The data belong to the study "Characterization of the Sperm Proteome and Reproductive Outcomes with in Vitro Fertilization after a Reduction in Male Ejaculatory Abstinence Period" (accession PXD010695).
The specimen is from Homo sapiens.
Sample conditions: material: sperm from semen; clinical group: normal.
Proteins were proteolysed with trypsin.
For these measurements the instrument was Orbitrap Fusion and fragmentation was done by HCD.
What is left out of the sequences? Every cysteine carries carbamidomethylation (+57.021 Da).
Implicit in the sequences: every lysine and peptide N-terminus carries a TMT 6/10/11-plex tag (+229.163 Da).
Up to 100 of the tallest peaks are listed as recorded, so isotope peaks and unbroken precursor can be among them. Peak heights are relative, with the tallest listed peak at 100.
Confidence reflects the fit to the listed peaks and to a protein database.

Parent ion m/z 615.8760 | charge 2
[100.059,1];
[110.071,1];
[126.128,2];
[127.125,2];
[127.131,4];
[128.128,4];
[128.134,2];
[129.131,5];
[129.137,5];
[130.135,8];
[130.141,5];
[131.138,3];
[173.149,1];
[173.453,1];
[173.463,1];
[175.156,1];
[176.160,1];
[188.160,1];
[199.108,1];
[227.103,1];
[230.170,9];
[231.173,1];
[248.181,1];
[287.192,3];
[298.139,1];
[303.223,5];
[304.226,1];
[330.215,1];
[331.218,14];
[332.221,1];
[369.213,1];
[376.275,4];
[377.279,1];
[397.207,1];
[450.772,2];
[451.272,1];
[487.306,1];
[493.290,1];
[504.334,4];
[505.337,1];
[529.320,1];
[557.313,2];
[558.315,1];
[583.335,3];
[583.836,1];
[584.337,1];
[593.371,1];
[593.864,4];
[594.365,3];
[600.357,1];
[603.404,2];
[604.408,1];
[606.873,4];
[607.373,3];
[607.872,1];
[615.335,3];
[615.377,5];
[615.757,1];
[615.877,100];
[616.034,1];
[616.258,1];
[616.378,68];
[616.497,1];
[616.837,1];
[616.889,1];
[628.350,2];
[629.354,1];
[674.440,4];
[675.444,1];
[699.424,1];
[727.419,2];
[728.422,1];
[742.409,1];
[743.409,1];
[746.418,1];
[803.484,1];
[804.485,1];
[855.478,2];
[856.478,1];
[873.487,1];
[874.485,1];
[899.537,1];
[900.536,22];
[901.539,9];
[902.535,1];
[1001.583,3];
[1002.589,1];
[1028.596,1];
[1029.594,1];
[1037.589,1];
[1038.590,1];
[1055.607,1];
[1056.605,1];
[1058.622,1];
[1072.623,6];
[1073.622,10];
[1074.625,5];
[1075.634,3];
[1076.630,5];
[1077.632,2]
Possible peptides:
  TPEAVQK, confident
Molecular formula: C49[13C]8H97N11[15N]2O16
Mass error: -0.9 ppm
Bonds covered: 6 of 6
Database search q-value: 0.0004
Species: Homo sapiens
Precursor neutral mass: 1229.737 Da
Order taken from the database: none
Assigned peaks: tag reporter = 126.128; tag reporter = 127.125; tag reporter = 127.131; tag reporter = 128.128; tag reporter = 128.134; tag reporter = 129.131; tag reporter = 129.137; tag reporter = 130.135; tag reporter = 130.141; tag reporter = 131.138; int. PE-CO = 199.108; int. PE = 227.103; intact tag = 230.170; intact tag 13C = 231.173; int. PEA = 298.139; a1 = 303.223; a1 13C = 304.226; b1 = 331.218; b1 13C = 332.221; y1 = 376.275; y1 13C = 377.279; int. PEAV = 397.207; y6++ = 450.772; y6++ 13C = 451.272; y2-NH3 = 487.306; y2 = 504.334; y2 13C = 505.337; a3 = 529.320; b3 = 557.313; b3 13C = 558.315; a4 = 600.357; y3 = 603.404; y3 13C = 604.408; p-H2O++ = 606.873; p-H2O++ 13C = 607.373; p-H2O++ 13C2 = 607.872; p++ = 615.877; p++ 13C = 616.378; b4 = 628.350; b4 13C = 629.354; y4 = 674.440; y4 13C = 675.444; a5 = 699.424; b5 = 727.419; b5 13C = 728.422; y5 = 803.484; y5 13C = 804.485; b6 = 855.478; b6 13C = 856.478; y6 = 900.536; y6 13C = 901.539; y6 13C2 = 902.535